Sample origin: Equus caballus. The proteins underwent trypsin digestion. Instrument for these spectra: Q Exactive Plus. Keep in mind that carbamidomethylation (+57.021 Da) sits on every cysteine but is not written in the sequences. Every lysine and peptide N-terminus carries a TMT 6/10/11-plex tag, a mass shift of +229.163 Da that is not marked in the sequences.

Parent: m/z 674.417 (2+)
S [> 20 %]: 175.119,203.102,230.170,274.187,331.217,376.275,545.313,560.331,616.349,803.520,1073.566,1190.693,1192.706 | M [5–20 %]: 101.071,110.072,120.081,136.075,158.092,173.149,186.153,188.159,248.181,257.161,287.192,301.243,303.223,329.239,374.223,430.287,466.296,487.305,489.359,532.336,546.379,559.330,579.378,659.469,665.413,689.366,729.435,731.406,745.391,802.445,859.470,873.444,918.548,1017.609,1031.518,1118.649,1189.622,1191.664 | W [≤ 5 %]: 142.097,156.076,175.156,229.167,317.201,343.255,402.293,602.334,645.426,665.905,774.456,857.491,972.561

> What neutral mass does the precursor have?
The calculation (m/z − 1.00728) × 2 returns 1346.819 Da.

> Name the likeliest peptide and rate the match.
TVDGSLGLK - 0.99

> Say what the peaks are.
230.170 whole tag; 303.223 a1; 331.217 b1; 376.275 y1; 402.293 a2; 430.287 b2; 489.359 y2; 545.313 b3; 546.379 y3; 602.334 b4; 659.469 y4; 665.413 p-H2O++; 665.905 p-NH3++; 689.366 b5; 774.456 a6; 802.445 b6; 803.520 y6; 859.470 b7; 918.548 y7; 972.561 b8; 1017.609 y8